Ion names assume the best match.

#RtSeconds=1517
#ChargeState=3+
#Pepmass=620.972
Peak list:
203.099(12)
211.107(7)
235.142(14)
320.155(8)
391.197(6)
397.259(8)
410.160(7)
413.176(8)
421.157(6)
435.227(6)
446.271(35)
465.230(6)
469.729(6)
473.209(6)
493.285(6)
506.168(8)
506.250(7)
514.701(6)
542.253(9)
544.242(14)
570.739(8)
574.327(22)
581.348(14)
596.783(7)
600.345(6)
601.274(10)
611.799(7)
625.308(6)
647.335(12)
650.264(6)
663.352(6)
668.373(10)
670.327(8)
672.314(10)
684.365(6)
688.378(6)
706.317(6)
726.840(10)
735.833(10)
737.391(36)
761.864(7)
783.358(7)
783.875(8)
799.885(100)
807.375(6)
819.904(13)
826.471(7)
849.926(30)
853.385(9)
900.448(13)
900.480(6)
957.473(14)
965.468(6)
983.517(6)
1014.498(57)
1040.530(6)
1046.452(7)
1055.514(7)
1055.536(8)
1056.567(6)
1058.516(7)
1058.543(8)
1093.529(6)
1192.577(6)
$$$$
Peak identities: a2 235.142 | b3 320.155 | y3 397.259 | y5 581.348 | y6 668.373 | y15^2 799.885 | y10 1055.536 | y11 1192.577
Sequence: YVGSYVHGAMQSPSLHK
How sure: 0.70
Lower-ranked matches: anything else, 0.30
Precursor neutral mass: 1859.894 Da

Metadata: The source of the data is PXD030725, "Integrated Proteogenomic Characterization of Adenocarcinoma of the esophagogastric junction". Organism: Homo sapiens. Sample conditions: material: esophagogastric junction tissue. The peptides come from proteins digested with trypsin. Instrument = autoflex.